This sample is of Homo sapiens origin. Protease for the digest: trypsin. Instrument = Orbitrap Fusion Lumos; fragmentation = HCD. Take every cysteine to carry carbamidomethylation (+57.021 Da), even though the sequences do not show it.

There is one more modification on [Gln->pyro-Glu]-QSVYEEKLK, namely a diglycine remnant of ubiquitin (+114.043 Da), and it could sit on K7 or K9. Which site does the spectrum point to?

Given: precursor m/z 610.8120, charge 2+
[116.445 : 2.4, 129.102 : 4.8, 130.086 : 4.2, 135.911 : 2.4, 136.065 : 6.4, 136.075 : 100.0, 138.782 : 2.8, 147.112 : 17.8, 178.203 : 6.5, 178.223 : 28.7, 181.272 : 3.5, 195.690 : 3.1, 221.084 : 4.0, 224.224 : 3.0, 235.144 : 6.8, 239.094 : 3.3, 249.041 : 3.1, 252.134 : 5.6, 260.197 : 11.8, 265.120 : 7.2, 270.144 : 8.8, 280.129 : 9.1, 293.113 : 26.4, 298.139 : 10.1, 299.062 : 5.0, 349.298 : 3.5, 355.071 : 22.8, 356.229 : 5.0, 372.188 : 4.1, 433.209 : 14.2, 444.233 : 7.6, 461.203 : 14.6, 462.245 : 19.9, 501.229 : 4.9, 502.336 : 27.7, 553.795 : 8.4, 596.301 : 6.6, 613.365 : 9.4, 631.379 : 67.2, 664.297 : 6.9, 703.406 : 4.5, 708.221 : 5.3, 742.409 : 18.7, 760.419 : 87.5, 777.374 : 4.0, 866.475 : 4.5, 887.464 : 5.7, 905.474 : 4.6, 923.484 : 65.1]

The modification must be on K7, not on K9, to fit y1 at 147.112 and y2 at 260.197. The modification is placed on K7, which gives [Gln->pyro-Glu]-QSVYEEK[GG]LK.

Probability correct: 99%
Fragment matches: imm(Y) (136.08), y5 (760.42), y4 (631.38), y6 (923.48), y3 (502.34), internal YE (293.11), y6++ (462.25), y5-H2O (742.41), y1 (147.11), b4 (461.20), a4 (433.21), y2 (260.20), b3 (298.14), y4-H2O (613.37), b3-H2O (280.13), a3 (270.14), internal YE-CO (265.12), internal YEEK[GG] (664.30), internal K[GG]L (356.23), internal EEK[GG] (501.23), y1-H2O (129.10), y6-H2O (905.47), y1-NH3 (130.09), internal EK[GG] (372.19)